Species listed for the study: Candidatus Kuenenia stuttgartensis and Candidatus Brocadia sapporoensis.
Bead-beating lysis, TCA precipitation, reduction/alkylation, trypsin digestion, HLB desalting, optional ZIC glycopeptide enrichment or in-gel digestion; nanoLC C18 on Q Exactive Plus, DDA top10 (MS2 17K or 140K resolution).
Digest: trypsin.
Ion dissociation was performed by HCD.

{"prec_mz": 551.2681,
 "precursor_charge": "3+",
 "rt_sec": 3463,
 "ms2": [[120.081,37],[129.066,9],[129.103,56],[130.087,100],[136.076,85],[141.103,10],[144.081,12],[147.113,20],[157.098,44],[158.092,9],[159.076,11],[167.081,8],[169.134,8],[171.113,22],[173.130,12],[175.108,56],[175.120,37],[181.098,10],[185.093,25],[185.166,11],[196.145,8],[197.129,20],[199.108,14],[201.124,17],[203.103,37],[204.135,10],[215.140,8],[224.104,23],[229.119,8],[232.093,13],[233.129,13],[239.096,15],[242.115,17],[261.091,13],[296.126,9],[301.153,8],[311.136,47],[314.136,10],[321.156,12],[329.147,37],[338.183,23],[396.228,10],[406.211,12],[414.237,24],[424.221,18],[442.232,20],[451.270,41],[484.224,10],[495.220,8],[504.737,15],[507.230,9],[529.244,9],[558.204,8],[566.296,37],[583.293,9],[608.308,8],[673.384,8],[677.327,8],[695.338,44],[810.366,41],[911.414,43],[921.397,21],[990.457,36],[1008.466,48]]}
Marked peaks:
175.120 → y1 +R
338.183 → y2 +Y
451.270 → y3 +I
566.296 → y4 +D
695.338 → y5 +E
810.366 → y6 +D
911.414 → y7 +T
1008.466 → y8 +P
504.737 → y8++
203.103 → b2 +TT
158.092 → y1-NH3
321.156 → y2-NH3
677.327 → y5-H2O
990.457 → y8-H2O
185.093 → b2-H2O
175.108 → a2
171.113 → internal TP-CO
173.130 → internal SL-CO
181.098 → internal TP-H2O
199.108 → internal TP
201.124 → internal SL
224.104 → internal PSG-H2O
229.119 → internal DI
232.093 → internal SGS
242.115 → internal PSG
296.126 → internal PTD-H2O
314.136 → internal PTD
329.147 → internal PSGS
442.232 → internal PSGSL
558.204 → internal PTDED
136.076 → immonium Y
Peptide: TTPSGSLPTDEDIYR 99%
Formula: C70H110N18O28; Calculated monoisotopic mass: 1650.7737 Da; Error: +5.3 ppm; Backbone bonds with an ion: 9 of 14; Precursor neutral mass: 1650.782 Da